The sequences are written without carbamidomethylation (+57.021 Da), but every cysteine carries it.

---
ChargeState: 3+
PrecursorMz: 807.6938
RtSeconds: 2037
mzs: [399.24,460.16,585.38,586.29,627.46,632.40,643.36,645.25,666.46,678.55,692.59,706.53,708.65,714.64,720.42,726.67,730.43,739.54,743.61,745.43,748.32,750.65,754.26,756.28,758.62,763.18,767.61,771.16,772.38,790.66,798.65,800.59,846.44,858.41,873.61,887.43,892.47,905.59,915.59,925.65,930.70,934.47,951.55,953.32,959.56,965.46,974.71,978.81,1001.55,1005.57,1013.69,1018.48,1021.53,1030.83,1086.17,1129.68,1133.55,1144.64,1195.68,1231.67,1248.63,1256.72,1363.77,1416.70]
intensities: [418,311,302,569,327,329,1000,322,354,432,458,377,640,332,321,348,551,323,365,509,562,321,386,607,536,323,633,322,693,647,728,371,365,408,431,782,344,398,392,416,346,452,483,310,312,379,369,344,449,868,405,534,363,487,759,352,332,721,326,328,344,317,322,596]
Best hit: KYDLEVWAPADDMDEGPAEGGR (confident)
PTMs: none
Chemical formula: C104H153N27O38S
Monoisotopic mass: 2420.0591 Da
Error: +0.2 ppm
Explained intensity: 22%
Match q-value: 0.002
Order not fixed by the main ion series: K1-L4, E5-W7, P9-D11, P17-R22
What each peak is:
| m/z | ion |
|---|---|
| 643.36 | y7 |
| 1005.57 | b8 |
| 887.43 | y9 |
| 772.38 | y8 |
| 1416.70 | y14 |
| 586.29 | y6 |
| 1018.48 | y10 |
| 951.55 | y18^2 |
| 934.47 | b7 |
| 1133.55 | y11 |

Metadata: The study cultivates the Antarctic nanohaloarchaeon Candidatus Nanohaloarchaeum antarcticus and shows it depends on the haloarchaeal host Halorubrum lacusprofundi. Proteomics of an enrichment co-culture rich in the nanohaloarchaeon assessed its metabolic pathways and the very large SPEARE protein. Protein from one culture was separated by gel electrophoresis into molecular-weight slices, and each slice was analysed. Sample details: run type: fraction series; organism: Candidatus Nanohaloarchaeum antarcticus with Halorubrum lacusprofundi (enrichment co-culture); material: cells (whole cell protein extract); extract: SDS-PAGE gel slice, in-gel trypsin digest; fraction: gel slice 95-175 kDa. Enzyme used for proteolysis: trypsin. The instrument in this experiment was Orbitrap Fusion Lumos. The fragment scans are low resolution (about ±0.5 m/z).